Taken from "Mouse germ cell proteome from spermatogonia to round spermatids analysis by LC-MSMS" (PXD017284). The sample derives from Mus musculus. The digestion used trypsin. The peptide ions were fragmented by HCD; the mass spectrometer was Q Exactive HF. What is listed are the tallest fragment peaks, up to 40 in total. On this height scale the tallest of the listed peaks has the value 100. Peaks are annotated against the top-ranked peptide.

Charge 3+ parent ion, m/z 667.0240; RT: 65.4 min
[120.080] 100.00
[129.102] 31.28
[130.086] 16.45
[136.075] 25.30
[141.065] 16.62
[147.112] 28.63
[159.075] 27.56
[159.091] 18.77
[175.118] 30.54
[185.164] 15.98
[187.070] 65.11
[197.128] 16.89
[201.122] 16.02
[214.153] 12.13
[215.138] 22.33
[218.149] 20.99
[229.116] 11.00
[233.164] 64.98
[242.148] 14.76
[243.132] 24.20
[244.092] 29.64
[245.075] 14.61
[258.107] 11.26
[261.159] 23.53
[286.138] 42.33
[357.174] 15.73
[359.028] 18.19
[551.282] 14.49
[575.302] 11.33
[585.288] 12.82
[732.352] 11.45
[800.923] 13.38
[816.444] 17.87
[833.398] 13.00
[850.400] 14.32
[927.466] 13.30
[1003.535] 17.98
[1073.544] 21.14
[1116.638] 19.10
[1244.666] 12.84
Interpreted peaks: 129.102 y1-H2O+, 130.086 y1-NH3+, 147.112 y1+, 159.075 a2+, 187.070 b2+, 201.122 y2-NH3+, 218.149 y2+, 244.092 internal-GDA, 286.138 b3+, 357.174 internal-QLD, 800.923 y15++, 1003.535 y9+, 1244.666 y11+
Sequence: GEVLGDALQLDTLKQEAAK (fairly high)
Mods: none; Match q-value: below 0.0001; Protein match: Nuclear mitotic apparatus protein 1 (Numa1, E9Q7G0); Order taken from the database: G1-E2, G5-L8, Q9-L10, D11-A17